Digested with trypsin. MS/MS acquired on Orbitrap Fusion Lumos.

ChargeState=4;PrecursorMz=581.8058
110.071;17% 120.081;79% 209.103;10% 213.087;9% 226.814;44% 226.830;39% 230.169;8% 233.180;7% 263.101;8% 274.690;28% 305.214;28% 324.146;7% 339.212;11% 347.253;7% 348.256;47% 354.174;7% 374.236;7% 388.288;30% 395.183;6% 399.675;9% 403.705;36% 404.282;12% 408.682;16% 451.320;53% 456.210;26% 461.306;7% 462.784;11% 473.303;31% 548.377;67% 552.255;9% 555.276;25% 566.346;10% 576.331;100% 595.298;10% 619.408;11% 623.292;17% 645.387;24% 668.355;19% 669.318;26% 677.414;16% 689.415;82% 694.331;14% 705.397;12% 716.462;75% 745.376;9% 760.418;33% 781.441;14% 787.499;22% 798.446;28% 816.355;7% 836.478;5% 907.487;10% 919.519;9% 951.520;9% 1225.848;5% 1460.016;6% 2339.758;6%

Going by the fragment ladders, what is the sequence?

The precursor at m/z 581.8058 with charge 4+ has a neutral mass of 2323.194 Da.

Here is the y series, read from the C-terminus and starting from water plus a proton (19.018):
y1 451.320: +432.302 = K(+304.21)
y2 548.377: +97.057 = P
y3 619.408: +71.031 = A
y4 716.462: +97.054 = P
y5 787.499: +71.037 = A
Last y -> MH+ (whole peptide): 1536.70 = a stretch that the mass alone does not identify

b ions read from the N-terminal end; the starting point is a proton (1.007):
b1 456.210: +455.203 = C(+47.98) with the terminal +304.21
b2 555.276: +99.066 = V
b3 669.318: +114.042 = N
b4 816.355: +147.037 = M(+15.99)

Joining the ladders at b 816.355 and y 787.499: 721.35 = a stretch that the mass alone does not identify

Putting the steps together: [+304.2071]-C[+47.9847]VNM[+15.9949]<gap 721.35>APAPK[+304.2071]. This is not a full sequence.

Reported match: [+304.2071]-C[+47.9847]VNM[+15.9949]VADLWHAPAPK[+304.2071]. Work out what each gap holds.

VADLWH accounts for the 721.35 gap (calc. 721.355).
Peptide mass: 2323.195 Da (calculated).

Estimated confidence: 0.90
What each peak is: immonium H at 110.071 | y(2) 2+ at 274.690 | intact tag at 305.214 | int. WHA at 395.183 | y(1) at 451.320 | b(1) at 456.210 | y(6) 2+ at 462.784 | y(2) at 548.377 | int. DLWH at 552.255 | b(2) at 555.276 | y(3) at 619.408 | b(3) at 669.318 | y(10) 2+ at 705.397 | y(4) at 716.462 | y(5) at 787.499 | b(4) at 816.355